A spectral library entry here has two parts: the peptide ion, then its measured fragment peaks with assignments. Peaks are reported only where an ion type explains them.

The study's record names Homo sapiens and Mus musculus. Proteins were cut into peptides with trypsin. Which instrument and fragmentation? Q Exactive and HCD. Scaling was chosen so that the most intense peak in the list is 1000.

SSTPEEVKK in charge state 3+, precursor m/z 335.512
102.055/384 [imm. E] 129.102/1000 [y1-H2O] 130.086/332 [y1-NH3]
147.076/405 [a2] 147.113/462 [y1] 157.061/75 [b2-H2O]
175.071/191 [b2] 187.642/89 [y3++] 243.810/49 [y6+++]
257.197/91 [y2-H2O] 258.109/74 [b3-H2O] 275.208/296 [y2]
307.678/48 [y5-H2O++] 356.145/421 [internal-PEE] 356.204/134 [y6-H2O++]
358.160/47 [internal-EEV] 365.211/767 [y6++] 374.277/141 [y3]
415.733/42 [y7++] 455.214/197 [internal-PEEV] 485.309/73 [y4-H2O]
503.320/165 [y4] 583.307/47 [internal-PEEVK] 614.352/87 [y5-H2O]
632.362/277 [y5] 729.415/257 [y6]
Probability: 99%

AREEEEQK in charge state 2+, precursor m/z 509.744
101.071/305 [imm. Q] 102.055/155 [imm. E] 129.102/843 [y1-H2O]
130.086/351 [y1-NH3] 130.104/38 [y1-H2O isotope] 147.113/539 [y1]
211.119/161 [b2-NH3] 228.146/82 [b2] 235.107/107 [b4-NH3++]
241.082/58 [internal-EE-H2O] 257.161/406 [y2-H2O] 258.144/736 [y2-NH3]
259.093/37 [internal-EE] 275.171/405 [y2] 308.141/40 [b5++]
357.189/58 [b3] 363.656/38 [b6-H2O++] 372.661/73 [b6++]
386.203/84 [y3-H2O] 404.216/40 [y3] 458.236/52 [a4]
486.231/210 [b4] 500.740/81 [precursor-H2O++] 501.231/452 [precursor-NH3++]
533.255/38 [y4] 587.278/114 [a5] 615.274/516 [b5]
716.321/328 [a6] 726.306/34 [b6-H2O] 744.316/1000 [b6]
791.340/53 [y6] 844.380/144 [a7] 855.348/33 [b7-NH3]
872.375/391 [b7]
Probability: 99%